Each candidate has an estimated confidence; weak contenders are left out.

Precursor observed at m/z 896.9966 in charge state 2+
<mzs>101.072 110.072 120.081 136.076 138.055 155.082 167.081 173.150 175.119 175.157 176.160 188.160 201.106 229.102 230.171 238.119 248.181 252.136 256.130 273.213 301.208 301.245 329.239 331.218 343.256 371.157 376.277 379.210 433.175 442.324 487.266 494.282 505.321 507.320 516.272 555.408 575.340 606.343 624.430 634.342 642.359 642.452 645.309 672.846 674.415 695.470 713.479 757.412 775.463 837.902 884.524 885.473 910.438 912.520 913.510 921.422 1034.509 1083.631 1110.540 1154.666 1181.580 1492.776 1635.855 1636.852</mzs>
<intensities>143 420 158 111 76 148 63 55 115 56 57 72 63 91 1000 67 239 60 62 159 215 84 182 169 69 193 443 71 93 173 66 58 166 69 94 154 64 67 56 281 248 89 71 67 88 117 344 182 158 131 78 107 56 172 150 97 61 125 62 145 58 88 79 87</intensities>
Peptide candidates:
1) [TMT6plex]-APTLASLENC[Carbamidomethyl]MK[TMT6plex] [90%]
Mods: a TMT 6/10/11-plex tag on the N-terminus, carbamidomethylation on C10 and a TMT 6/10/11-plex tag on K12
Theoretical neutral mass: 1791.9629 Da
Precursor error: +8.8 ppm
Bonds covered: 6 of 11
Neutral mass: 1791.979 Da
Residues the ladder does not order: P2-L4, S6-L7, E8-C10
Ion assignments: [(230.171, "tag ion"), (273.213, "a1+"), (301.208, "b1+"), (376.277, "y1+"), (507.320, "y2+"), (910.438, "y5+"), (1110.540, "y7+"), (1181.580, "y8+"), (1492.776, "y11+")]

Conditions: Species sampled: Homo sapiens. The sample: run type: fraction series; material: synovial tissue; mixed groups: rheumatoid arthritis pools and osteoarthritis pools; extract: high pH reversed-phase peptide fraction. Protease used: trypsin. Recorded with HCD fragmentation (instrument: Q Exactive).